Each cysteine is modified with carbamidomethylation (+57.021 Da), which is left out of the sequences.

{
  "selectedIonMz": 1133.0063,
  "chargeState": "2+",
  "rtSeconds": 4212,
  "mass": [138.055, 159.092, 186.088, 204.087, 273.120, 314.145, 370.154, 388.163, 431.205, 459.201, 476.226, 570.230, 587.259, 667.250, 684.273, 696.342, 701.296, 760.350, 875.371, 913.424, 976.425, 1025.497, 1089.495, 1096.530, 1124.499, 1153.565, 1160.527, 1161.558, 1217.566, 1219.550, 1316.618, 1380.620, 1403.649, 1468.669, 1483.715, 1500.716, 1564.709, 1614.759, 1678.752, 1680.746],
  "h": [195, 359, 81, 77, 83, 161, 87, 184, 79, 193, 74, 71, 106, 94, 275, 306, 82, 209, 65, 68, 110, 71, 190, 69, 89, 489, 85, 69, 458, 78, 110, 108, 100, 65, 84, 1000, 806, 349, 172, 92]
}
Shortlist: {"WSNAQNPSYGALTDYQFM(ox)R": "firm, 99%"}
Mods: oxidation on M18
Formula: C100H141N27O32S
Theoretical neutral mass: 2263.9957 Da
Intensity explained: 83%
Bonds covered: 11 of 18
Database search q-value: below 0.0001
Species: Solanum lycopersicum
Precursor neutral mass: 2263.998 Da
Residues whose order the peaks leave open: W1-N3, P7-S8, Y15-R19
Marked peaks:
ion	m/z
y13-64	1500.716
y13	1564.709
y10-64	1153.565
y10	1217.566
imm. W	159.092
y14-64	1614.759
y5-64	696.342
b6-17	684.273
y5	760.350
b4	459.201
y8	1089.495
b3	388.163
y14	1678.752
NAQ internal	314.145
y7	976.425
y11	1380.620
b5	587.259
precursor-17^2	1124.499
b3-18	370.154
y9	1160.527
SNA internal	273.120
b6	701.296
NA internal	186.088
a4	431.205
b5-17	570.230
y6	875.371

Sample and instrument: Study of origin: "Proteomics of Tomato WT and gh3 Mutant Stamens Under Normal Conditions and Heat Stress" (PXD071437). Species sampled: Solanum lycopersicum. Conditions of this sample: strain: Micro-Tom; material: stamens from 10 mm floral buds. Proteins were cut into peptides with trypsin. The instrument was Q Exactive.